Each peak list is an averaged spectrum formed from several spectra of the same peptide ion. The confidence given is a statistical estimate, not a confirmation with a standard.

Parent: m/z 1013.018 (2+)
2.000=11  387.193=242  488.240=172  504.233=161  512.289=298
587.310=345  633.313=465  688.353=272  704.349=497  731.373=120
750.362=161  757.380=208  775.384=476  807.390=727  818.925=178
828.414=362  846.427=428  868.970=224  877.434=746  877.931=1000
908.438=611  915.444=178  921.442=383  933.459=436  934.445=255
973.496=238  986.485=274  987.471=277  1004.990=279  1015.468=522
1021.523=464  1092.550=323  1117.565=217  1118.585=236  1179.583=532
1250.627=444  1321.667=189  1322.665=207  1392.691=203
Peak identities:
- y3, 387.193
- y4, 488.240
- int PYTAA, 504.233
- y5, 587.310
- b6, 633.313
- y14-NH3 2+, 688.353
- b7, 704.349
- y6, 750.362
- b8-H2O, 757.380
- b8, 775.384
- y7, 807.390
- b9-H2O, 828.414
- b9, 846.427
- y17 2+, 877.434
- y17 2+ 13C, 877.931
- y8, 908.438
- b10-H2O, 915.444
- b10, 933.459
- b11-H2O, 986.485
- y9, 1021.523
- y10, 1092.550
- b12, 1117.565
- b12 13C, 1118.585
- y11, 1179.583
- y12, 1250.627
- y13, 1321.667
- y13 13C, 1322.665
- y14, 1392.691
Assignment: LASPYTAAASALTGYVTDPR
Posterior probability: 0.99
Could also be: none
Elemental formula: C90H141N23O30
Order not shown by the fragments: L1-S3, P4-T6, D18-R20

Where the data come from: The sample analysed here came from Zea mays. The data were collected using CID fragmentation.